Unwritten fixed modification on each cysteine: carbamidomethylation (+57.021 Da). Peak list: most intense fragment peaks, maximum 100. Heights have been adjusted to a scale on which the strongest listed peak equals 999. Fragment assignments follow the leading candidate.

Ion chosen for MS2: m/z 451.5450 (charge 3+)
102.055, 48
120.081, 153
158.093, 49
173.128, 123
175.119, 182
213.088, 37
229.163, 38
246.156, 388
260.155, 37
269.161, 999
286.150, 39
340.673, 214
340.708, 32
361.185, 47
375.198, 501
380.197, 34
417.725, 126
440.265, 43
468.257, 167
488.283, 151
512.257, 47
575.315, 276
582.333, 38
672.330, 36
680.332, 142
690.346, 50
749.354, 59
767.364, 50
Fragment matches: {"375.198": "y3", "246.156": "y2", "575.315": "y5", "340.673": "b6-98^2", "175.119": "y1", "468.257": "b4-98", "488.283": "y4", "680.332": "b6-98", "690.346": "y6", "767.364": "b7-98", "158.093": "y1-17", "102.055": "immonium E", "286.150": "b2", "213.088": "PD internal", "672.330": "y6-18"}
Match: RELS[Phospho]PDSLEAR
Estimated probability: 0.99
Could also be: none found
Mods: phosphorylation on S4
Formula: C52H90N17O23P
Monoisotopic mass: 1351.6133 Da
Error: -0.1 ppm
Protein match: Rab5 GDP/GTP exchange factor (rabx-5, A0A486WY48)
Position in protein: 116-126
Organism: Caenorhabditis elegans
Neutral mass: 1351.613 Da
Order taken from the database: R1-E2, L3-P5

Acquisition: Species: Caenorhabditis elegans. Sample details: material: whole animals, neuronal proteins labelled by TurboID; genotype: pan-neuronal pkc-1(A160E) gain of function; pan-neuronal TurboID; time: young adult; extract: streptavidin-enriched proteins, phosphopeptides. The peptides result from digestion with trypsin. MS instrument: Q Exactive HF | fragmentation: HCD.